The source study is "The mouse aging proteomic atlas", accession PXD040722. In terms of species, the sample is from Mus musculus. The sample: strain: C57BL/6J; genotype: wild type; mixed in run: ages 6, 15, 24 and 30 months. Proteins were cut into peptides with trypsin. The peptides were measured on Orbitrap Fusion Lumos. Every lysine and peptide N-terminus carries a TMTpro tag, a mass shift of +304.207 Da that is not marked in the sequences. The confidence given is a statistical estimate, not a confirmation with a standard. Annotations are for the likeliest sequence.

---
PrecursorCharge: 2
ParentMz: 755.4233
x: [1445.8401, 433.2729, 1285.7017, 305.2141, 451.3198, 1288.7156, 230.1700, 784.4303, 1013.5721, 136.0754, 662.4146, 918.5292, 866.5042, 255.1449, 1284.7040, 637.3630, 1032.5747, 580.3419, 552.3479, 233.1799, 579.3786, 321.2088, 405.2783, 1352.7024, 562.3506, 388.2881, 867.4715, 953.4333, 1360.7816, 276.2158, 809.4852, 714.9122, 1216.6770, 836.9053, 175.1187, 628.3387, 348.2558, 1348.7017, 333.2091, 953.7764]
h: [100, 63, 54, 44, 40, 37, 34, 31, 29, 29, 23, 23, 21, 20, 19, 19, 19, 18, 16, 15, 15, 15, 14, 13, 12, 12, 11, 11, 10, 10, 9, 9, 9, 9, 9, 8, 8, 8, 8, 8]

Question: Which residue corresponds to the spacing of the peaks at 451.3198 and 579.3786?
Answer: Gap: 128.0588 | Match: glutamine (Q) | Residue mass: 128.0586

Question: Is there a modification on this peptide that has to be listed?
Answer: Yes. Modification(s): oxidation on M5.

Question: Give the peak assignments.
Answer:
451.3198	y1
579.3786	y2
433.2729	b1
580.3419	b2
637.3630	b3
784.4303	b4
562.3506	y2-NH3
662.4146	y3-CH4SO
809.4852	y4-CH4SO
866.5042	y5-CH4SO
1013.5721	y6-CH4SO
867.4715	b5-CH4SO
405.2783	a1
552.3479	a2
305.2141	whole tag

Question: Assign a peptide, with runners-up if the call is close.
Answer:
1. QFGFM[Oxidation]QK (prob. 99%)

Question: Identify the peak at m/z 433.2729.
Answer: The peak at m/z 433.2729 comes from b1, that is, the first residue (Q), charge 1+.

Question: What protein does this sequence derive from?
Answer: Inositol 1,4,5-trisphosphate-gated calcium channel ITPR1 (Itpr1, P11881), residues 577 to 583.

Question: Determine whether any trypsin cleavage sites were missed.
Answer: Missed cleavages: none.

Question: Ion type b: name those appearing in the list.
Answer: b1, b2, b3 and b4.